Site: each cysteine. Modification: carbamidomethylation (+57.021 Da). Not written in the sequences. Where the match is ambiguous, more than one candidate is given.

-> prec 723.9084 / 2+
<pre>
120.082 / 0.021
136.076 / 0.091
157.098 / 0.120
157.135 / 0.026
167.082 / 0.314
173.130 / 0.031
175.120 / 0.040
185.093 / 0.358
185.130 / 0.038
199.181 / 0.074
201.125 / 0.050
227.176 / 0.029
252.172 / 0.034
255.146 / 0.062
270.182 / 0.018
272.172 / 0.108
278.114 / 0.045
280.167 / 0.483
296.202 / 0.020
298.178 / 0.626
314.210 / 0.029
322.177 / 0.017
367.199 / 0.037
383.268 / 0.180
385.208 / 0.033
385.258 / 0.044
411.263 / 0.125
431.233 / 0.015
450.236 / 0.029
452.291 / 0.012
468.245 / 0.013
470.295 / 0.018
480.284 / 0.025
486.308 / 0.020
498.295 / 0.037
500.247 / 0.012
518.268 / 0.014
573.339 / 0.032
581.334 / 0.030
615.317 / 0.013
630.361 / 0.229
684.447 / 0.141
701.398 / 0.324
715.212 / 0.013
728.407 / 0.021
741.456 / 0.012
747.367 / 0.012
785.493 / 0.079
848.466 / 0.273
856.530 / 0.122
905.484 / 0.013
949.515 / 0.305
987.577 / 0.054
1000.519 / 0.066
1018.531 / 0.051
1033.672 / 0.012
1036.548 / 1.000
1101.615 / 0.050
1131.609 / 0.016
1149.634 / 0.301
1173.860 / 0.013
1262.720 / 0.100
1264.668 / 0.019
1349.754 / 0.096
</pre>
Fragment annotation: 120.082 -> imm(F), 157.098 -> a(2)+, 167.082 -> b(2)-H2O+, 173.130 -> internal SL-CO, 175.120 -> y(1)+, 185.093 -> b(2)+, 199.181 -> internal LI-CO, 201.125 -> internal SL, 227.176 -> internal LI, 255.146 -> y(2)-NH3+, 270.182 -> a(3)+, 272.172 -> y(2)+, 280.167 -> b(3)-H2O+, 298.178 -> b(3)+, 314.210 -> internal SLI, 383.268 -> a(4)+, 385.258 -> y(3)+, 411.263 -> b(4)+, 480.284 -> b(5)-H2O+, 486.308 -> y(4)+, 498.295 -> b(5)+, 573.339 -> y(5)+, 581.334 -> b(6)-H2O+, 630.361 -> y(6)+, 701.398 -> y(7)+, 728.407 -> b(7)-H2O+, 848.466 -> y(8)+, 949.515 -> y(9)+, 1018.531 -> y(10)-H2O+, 1036.548 -> y(10)+, 1149.634 -> y(11)+, 1262.720 -> y(12)+, 1349.754 -> y(13)+
Likeliest peptide: PSLISTFAGSTIPR (0.50) or PSLISTFAGSTLPR (0.50)
Leucine and isoleucine cannot be told apart here.
Neutral mass: 1445.802 Da

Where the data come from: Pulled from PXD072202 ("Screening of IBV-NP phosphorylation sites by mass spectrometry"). The study covers Influenza B virus and Influenza B virus (B/Yamanashi/61/2008). Conditions of this sample: strain: B/Yamanashi/61/2008; extract: in-gel tryptic digest. Digestion: trypsin. Measurements were performed with Q Exactive as the instrument.